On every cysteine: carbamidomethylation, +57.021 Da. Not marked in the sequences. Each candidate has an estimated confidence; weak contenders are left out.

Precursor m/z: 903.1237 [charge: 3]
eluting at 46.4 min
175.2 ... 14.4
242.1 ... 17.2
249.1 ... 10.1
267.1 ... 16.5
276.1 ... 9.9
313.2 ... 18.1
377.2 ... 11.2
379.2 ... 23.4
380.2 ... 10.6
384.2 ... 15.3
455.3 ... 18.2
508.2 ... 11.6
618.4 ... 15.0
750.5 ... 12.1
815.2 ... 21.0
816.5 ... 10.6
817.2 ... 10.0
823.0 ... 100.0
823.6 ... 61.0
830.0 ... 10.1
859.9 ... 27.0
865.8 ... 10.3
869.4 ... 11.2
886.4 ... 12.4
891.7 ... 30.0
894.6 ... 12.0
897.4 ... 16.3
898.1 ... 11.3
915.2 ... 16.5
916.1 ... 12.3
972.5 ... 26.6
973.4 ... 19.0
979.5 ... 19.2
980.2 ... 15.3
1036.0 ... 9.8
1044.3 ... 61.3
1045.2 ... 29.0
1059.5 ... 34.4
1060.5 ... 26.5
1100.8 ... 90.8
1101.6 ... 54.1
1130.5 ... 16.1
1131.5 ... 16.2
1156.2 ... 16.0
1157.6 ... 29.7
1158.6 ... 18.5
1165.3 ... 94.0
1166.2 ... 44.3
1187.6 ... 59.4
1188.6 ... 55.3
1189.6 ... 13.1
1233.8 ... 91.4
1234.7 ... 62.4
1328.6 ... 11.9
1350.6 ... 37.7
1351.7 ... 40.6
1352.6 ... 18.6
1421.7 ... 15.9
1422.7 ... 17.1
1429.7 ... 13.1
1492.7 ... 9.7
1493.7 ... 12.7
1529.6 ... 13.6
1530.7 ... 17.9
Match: LQHELEEAEERADIAESQVNKLR
ID confidence: possible, 45%
Could also be: IQHELEEAEERADIAESQVNKLR [possible, 45%]
The sequence fits with Ile and with Leu.
Observed mass: 2706.349 Da
Assigned peaks under the best match:
175.2 y1
1157.6 y10
815.2 y14^2+
915.2 y16^2+
979.5 y17^2+
1100.8 y19^2+
1165.3 y20^2+
1233.8 y21^2+
823.0 y21^3+
242.1 b2
379.2 b3
508.2 b4
1156.2 y20-18^2+
823.6 b14-18^2+
750.5 y13^2+ or b6
1044.3 y18^2+ or y9
897.4 precursor-18^3+
1158.6 y10 13C

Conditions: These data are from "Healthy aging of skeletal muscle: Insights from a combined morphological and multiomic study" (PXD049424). The sample is from Homo sapiens. The digestion used trypsin. Measured on Orbitrap Fusion Lumos (HCD). Expect fragment mass errors of up to 0.5 m/z.